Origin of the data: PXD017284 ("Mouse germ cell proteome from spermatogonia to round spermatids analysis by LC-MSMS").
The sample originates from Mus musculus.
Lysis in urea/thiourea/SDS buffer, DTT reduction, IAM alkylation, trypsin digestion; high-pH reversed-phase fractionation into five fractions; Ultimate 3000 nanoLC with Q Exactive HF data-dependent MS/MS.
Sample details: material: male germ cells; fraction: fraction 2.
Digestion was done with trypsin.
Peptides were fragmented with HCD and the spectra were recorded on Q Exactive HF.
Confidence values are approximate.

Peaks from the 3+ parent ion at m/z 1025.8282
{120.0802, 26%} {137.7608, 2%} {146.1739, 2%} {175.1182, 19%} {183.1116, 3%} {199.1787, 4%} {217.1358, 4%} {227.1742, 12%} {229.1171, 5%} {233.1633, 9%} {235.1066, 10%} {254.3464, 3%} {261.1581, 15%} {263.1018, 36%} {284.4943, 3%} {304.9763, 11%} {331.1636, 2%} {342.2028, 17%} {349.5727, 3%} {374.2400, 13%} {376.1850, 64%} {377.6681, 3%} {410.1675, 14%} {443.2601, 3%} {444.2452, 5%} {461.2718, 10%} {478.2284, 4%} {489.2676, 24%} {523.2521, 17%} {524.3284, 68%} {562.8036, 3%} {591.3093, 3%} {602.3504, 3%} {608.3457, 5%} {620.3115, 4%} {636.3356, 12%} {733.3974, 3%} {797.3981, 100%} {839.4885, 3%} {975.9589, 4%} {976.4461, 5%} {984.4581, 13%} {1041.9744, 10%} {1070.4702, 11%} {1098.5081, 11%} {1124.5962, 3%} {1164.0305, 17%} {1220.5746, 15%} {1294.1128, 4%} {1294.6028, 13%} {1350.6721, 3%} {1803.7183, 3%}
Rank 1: FDLLFIMLDQMDPEQDREISDHVLR
Match probability: 99%
Modified residues: none | Monoisotopic mass: 3074.4841 Da | Precursor error: -6.9 ppm | Bonds covered: 12 of 24 | Organism: Mus musculus | Neutral mass: 3074.463 Da
Assignments:
- 120.0802: imm. F
- 175.1182: y1
- 199.1787: internal-LL-CO
- 227.1742: internal-LL
- 229.1171: internal-DL
- 233.1633: internal-LF-CO
- 235.1066: a2
- 261.1581: internal-LF
- 263.1018: b2
- 342.2028: internal-DLL
- 374.2400: internal-LLF
- 376.1850: b3
- 461.2718: a4
- 489.2676: b4
- 524.3284: y4
- 562.8036: y9(2+)
- 636.3356: b5
- 797.3981: y13(2+)
- 975.9589: y16-NH3(2+)
- 984.4581: y16(2+)
- 1041.9744: y17(2+)
- 1098.5081: y18(2+)
- 1124.5962: y9
- 1164.0305: y19(2+)
- 1220.5746: y20(2+)
- 1294.1128: y21(2+)